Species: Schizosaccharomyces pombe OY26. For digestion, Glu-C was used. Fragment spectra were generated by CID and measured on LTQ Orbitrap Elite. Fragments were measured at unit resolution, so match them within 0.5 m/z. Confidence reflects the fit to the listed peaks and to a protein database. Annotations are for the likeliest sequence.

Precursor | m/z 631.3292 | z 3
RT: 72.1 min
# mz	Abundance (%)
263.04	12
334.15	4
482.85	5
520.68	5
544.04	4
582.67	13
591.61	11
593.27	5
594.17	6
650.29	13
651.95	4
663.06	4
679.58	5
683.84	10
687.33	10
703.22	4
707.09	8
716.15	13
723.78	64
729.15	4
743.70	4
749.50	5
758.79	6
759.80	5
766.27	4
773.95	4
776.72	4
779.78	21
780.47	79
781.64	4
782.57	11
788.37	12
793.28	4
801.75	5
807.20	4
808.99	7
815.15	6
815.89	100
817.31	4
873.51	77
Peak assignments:
- 815.89: b14++
- 723.78: b12++
- 779.78: b13++
- 650.29: b11++
- 582.67: b15+++
- 788.37: y7-H2O
- 263.04: y2
- 707.09: y6
- 594.17: y5
- 593.27: b10++
- 817.31: b7-H2O
- 334.15: y3
Peptide call: AYKLC(cam)KAHNVLFIADE
Assignment confidence: 0.90
Other candidates: -
Elemental formula: C86H134N22O24S | Calculated monoisotopic mass: 1890.9662 Da | Error: -0.2 ppm | Share of listed intensity explained: 46% | Bonds covered: 6 of 15 | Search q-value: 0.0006 | Source protein: Ornithine aminotransferase car2 (car2, Q9P7L5) | Position in protein: 232-247 | Species: Schizosaccharomyces pombe